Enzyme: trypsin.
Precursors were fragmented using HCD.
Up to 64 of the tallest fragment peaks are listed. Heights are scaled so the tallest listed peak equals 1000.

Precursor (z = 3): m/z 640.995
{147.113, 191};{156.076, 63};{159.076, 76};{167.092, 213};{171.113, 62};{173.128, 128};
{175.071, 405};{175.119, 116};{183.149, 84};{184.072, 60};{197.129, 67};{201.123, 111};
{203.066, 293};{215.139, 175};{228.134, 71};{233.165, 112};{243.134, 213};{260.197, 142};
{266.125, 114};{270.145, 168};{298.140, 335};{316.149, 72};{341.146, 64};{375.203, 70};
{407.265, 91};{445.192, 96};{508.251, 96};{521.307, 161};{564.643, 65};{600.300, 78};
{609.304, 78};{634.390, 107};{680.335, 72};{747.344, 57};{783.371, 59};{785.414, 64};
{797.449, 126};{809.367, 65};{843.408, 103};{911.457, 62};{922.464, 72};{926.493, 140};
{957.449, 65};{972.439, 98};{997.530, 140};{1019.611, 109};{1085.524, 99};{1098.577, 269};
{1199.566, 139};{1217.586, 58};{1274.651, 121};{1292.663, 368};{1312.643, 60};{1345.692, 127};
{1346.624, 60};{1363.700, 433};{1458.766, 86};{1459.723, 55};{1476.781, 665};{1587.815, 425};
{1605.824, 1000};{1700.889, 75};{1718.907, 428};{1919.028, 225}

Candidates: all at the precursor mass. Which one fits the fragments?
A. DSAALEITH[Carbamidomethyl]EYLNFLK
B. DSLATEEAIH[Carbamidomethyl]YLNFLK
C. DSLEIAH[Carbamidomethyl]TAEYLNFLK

C, namely DSLEIAH[Carbamidomethyl]TAEYLNFLK.

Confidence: 0.90
Interpreted peaks:
y1 147.113
y2 260.197
y3 407.265
y4 521.307
y5 634.390
y6 797.449
y7 926.493
y8 997.530
y9 1098.577
y10 1292.663
y11 1363.700
y12 1476.781
y13 1605.824
y14 1718.907
b2 203.066
b3 316.149
b4 445.192
y10-H2O 1274.651
y11-H2O 1345.692
y12-H2O 1458.766
y13-H2O 1587.815
y14-H2O 1700.889
b3-H2O 298.140
a2 175.071
SL-CO internal 173.128
SL internal 201.123
LE-CO internal 215.139
LN internal 228.134
LE internal 243.134
AH[Carbamidomethyl] internal 266.125
LNF internal 375.203
EIAH[Carbamidomethyl] internal 508.251